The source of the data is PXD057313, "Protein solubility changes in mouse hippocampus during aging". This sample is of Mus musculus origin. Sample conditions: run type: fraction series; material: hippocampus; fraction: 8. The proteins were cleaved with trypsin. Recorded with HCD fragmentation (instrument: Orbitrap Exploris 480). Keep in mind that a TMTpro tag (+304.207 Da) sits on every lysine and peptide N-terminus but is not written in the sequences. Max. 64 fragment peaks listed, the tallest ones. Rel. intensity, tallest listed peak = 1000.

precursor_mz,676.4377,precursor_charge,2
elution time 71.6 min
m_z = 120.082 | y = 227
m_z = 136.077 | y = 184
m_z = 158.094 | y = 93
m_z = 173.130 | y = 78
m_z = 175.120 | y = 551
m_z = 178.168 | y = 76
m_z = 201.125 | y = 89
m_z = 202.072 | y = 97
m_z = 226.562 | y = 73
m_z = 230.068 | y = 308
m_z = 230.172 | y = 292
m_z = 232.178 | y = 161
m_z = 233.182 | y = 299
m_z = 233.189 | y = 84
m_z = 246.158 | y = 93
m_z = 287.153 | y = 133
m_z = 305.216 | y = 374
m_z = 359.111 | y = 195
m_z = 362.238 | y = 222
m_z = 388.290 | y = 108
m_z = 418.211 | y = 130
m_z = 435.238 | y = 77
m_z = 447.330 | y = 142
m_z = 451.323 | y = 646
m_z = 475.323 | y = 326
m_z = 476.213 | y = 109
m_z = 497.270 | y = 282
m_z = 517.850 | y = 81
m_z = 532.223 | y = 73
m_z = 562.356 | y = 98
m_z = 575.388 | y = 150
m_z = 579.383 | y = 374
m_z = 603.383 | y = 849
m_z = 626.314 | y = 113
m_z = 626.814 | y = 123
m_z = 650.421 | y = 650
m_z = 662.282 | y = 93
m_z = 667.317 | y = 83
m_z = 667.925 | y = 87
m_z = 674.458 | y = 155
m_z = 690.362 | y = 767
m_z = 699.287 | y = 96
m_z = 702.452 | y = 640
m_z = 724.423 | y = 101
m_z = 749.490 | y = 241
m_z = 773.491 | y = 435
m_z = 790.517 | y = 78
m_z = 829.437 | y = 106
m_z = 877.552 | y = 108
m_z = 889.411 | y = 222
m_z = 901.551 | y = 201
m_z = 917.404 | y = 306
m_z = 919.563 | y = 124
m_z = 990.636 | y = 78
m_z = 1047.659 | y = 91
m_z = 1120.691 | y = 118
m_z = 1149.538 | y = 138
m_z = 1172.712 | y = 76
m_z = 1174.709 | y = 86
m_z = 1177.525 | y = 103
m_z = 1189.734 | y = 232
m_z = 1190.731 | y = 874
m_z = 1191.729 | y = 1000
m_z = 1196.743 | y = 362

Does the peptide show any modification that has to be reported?
The answer is no.

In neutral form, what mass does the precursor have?
1350.861 Da, calculated as (m/z − 1.00728) × 2.

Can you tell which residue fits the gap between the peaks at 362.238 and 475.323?
The distance between the peaks is 113.085, which fits the residue mass of leucine or isoleucine (L/I), 113.084.

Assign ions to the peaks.
451.323 -> y1 +K | 579.383 -> y2 +Q | 650.421 -> y3 +A | 749.490 -> y4 +V | 877.552 -> y5 +Q | 990.636 -> y6 +L | 362.238 -> b1 +G | 475.323 -> b2 +L | 603.383 -> b3 +Q | 702.452 -> b4 +V | 773.491 -> b5 +A | 901.551 -> b6 +Q | 562.356 -> y2-NH3 | 447.330 -> a2 | 575.388 -> a3 | 674.458 -> a4 | 667.925 -> precursor-NH3^2 | 305.216 -> tag ion

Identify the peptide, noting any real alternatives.
GLQVAQK (99%)

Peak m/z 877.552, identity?
At m/z 877.552: y5, corresponding to the last 5 residues (QVAQK), charge 1+.

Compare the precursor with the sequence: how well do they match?
Since the calculated m/z is 676.4313, the error works out to +9.5 ppm.

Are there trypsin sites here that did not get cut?
No missed sites.